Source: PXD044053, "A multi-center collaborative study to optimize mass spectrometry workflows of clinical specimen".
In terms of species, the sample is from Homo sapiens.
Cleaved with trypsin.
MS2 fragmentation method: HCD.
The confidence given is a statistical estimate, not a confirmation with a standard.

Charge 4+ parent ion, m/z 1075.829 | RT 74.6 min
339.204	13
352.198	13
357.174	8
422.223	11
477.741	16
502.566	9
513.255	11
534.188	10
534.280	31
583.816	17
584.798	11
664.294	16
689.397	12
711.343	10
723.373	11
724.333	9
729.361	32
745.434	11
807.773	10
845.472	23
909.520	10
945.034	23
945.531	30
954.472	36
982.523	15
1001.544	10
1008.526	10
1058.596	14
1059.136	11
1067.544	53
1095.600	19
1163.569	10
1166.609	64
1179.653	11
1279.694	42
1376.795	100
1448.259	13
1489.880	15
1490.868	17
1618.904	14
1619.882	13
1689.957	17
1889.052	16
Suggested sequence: TIHLTM[Dioxidation]PQLVLQGSYDLQDLLAQAELPAILHTELNLQK, probability 0.40
Ions assigned:
mz,ion
339.204,int PQL
352.198,b3
357.174,int DLQ
477.741,b8²⁺
534.280,b9²⁺
583.816,b10²⁺
711.343,b6-H2O
729.361,b6
745.434,y13²⁺
845.472,y7
909.520,y16²⁺
945.034,y17²⁺
945.531,y17²⁺+i
954.472,b8
982.523,y8
1067.544,b9
1095.600,y9
1166.609,b10
1179.653,y21²⁺
1279.694,b11
1376.795,y12
1489.880,y13
1618.904,y14
1689.957,y15
1889.052,y17